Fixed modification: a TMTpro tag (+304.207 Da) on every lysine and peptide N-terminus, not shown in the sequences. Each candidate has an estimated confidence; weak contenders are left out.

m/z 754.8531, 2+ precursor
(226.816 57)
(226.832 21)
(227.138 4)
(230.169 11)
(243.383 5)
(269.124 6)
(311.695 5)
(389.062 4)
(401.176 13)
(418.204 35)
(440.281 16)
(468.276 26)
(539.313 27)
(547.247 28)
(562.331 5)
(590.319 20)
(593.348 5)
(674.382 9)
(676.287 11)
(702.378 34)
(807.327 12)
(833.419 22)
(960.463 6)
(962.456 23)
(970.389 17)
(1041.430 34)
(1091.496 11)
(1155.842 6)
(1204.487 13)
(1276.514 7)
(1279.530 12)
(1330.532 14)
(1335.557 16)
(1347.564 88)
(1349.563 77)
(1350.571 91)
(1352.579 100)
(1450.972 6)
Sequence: YAYMEENER - very high
Modifications: only the fixed ones
Molecular formula: C59[13C]7H98N14[15N]2O22S
Precursor error: -1.4 ppm
Share of listed intensity explained: 35%
Backbone bonds with an ion: 6 of 8
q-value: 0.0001
Protein match: DNA-directed RNA polymerase subunit beta' (rpoC, Q6MJ10)
Residues: 1263-1271
Order not shown by the fragments: N7-R9
Fragment annotation:
418.20  y3
702.38  b3
1041.43  y8
547.25  y4
539.31  b2
468.28  b1
962.46  b5
833.42  b4
970.39  y7
440.28  a1
401.18  y3-NH3
807.33  y6
1091.50  b6
676.29  y5
674.38  a3

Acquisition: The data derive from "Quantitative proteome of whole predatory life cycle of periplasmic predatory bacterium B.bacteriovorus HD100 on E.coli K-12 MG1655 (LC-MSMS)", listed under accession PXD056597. Species of origin: Bdellovibrio bacteriovorus HD100. The sample: strain: HD100 and K-12 MG1655; material: cell pellet; genotype: wild type; medium: Ca/HEPES buffer. The digest was prepared with trypsin. Measured on Orbitrap Fusion Lumos.